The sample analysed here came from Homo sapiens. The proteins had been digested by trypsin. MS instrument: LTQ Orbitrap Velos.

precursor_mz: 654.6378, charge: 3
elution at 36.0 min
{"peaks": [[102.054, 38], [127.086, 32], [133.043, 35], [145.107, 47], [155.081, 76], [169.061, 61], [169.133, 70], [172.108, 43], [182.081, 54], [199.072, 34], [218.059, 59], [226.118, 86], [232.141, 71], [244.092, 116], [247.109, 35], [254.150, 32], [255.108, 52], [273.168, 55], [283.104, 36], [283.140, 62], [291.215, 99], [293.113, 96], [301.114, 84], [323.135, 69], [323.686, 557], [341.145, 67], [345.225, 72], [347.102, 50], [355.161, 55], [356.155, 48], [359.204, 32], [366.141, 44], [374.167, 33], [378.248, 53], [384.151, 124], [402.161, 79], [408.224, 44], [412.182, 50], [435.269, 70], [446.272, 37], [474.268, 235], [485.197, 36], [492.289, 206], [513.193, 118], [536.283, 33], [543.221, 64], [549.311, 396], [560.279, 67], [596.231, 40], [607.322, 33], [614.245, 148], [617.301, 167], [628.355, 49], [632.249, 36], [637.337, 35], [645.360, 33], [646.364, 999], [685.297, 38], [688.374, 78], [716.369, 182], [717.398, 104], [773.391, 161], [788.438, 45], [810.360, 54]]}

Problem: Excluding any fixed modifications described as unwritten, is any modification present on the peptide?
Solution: Yes, it bears acetylation on the N-terminus, carbamidomethylation on C11 and an iTRAQ 4-plex tag on K20.

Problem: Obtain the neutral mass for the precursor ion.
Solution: Evaluating 3 × (m/z − 1.00728) gives 1960.892 Da.

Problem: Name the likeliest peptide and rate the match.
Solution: {"[Acetyl]-SGGGTETPVGC[Carbamidomethyl]EAAPGGGSK[iTRAQ4plex]": "99%"}

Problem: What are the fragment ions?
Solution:
  102.054 a1
  127.086 PG-CO internal
  133.043 Imm-C(cam)
  145.107 whole tag
  155.081 PG internal
  169.061 b2-H2O
  218.059 GC[Carbamidomethyl] internal
  226.118 APG internal
  244.092 b3
  254.150 PVG internal
  283.104 b4-H2O
  283.140 APGG internal
  291.215 y1
  301.114 b4
  323.686 y6^2
  347.102 GC[Carbamidomethyl]E internal
  356.155 PGGGS internal
  359.204 y7^2
  374.167 a5
  378.248 y2
  384.151 b5-H2O
  402.161 b5
  435.269 y3
  492.289 y4
  513.193 b6-H2O
  543.221 PVGC[Carbamidomethyl]E internal
  549.311 y5
  614.245 b7-H2O
  617.301 y12^2
  628.355 y6-H2O
  632.249 b7
  646.364 y6
  717.398 y7
  788.438 y8
  810.360 b9-H2O

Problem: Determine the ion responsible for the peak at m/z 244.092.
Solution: The ion b3 accounts for m/z 244.092: the first 3 residues (SGG), charge 1+.

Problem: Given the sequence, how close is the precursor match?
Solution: The m/z calculates to 654.6379, so the error is -0.1 ppm.

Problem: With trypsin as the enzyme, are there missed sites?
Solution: None.

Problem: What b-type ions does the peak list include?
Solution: b3, b4, b5 and b7.